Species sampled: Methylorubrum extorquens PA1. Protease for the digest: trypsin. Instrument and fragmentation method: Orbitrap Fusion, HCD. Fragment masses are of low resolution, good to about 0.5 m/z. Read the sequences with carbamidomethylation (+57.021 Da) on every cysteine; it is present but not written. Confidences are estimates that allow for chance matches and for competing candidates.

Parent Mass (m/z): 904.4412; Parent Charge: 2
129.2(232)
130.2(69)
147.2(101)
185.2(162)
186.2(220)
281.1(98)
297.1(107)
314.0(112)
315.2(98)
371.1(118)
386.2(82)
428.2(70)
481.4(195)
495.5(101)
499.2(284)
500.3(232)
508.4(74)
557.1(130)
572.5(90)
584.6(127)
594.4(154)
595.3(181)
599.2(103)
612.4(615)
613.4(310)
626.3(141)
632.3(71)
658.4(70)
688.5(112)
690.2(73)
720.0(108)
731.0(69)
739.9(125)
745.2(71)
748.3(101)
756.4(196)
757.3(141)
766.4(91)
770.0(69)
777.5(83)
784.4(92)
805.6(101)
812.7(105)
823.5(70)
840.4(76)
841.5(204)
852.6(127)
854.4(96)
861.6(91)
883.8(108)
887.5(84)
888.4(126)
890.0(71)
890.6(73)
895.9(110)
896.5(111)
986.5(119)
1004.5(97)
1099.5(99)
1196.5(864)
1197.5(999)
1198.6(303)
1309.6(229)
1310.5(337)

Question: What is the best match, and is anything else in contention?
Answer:
- LAEGKLPLCAEMCSTK (prob. 99%)

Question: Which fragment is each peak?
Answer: 147.2 is y1 +K, 626.3 is y5, 986.5 is y8 +CAE, 1099.5 is y9 +L, 1196.5 is y10 +P, 1309.6 is y11 +L, 812.7 is y14²⁺ +EGK, 185.2 is b2 +LA, 371.1 is b4 +EG, 499.2 is b5 +K, 612.4 is b6 +L, 129.2 is y1-H2O, 481.4 is b5-H2O, 594.4 is b6-H2O, 595.3 is b6-NH3, 805.6 is b8-NH3, 613.4 is b6 M+1

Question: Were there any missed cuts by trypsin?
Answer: Number missed: 1, directly after K5.

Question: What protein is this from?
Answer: Formate dehydrogenase (fdh3B, Q84FZ7), residues 143 to 158.

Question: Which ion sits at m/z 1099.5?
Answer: For m/z 1099.5, the assignment is y9: the last 9 residues (LCAEMCSTK), charge 1+.